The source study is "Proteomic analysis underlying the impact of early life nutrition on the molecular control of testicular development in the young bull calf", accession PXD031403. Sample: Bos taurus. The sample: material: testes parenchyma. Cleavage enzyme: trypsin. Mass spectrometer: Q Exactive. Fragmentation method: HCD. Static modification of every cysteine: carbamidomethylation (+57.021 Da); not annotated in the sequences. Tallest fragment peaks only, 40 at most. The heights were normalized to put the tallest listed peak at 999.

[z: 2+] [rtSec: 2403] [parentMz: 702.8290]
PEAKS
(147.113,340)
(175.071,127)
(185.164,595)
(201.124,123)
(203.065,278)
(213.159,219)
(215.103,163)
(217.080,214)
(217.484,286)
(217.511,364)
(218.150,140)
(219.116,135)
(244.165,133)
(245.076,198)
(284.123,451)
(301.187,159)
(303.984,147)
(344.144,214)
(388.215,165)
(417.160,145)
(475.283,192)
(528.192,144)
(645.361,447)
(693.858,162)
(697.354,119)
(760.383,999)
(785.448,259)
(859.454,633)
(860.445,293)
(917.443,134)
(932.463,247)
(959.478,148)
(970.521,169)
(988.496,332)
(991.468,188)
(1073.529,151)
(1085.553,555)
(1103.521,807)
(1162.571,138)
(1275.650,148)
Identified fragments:
  760.383 y8+
  1103.521 y11+
  859.454 y9+
  284.123 b3-H2O+
  645.361 y7+
  147.113 y1+
  988.496 y10+
  203.065 b2+
  217.080 DE-CO internal
  344.144 VDE internal
  245.076 DE internal
  388.215 y4+
  215.103 VD internal
  301.187 y3+
  417.160 b4+
  528.192 b5-H2O+
  244.165 y2+
  175.071 a2+
  201.124 SI internal
Call: DSVDEVDGSISGPK
Confidence in the match: confident, 99%
Mods: none; Calculated mass: 1403.6416 Da; Cleavages seen: 10 of 13; Measured neutral mass: 1403.643 Da; Order not fixed by the main ion series: D1-S2, G8-I10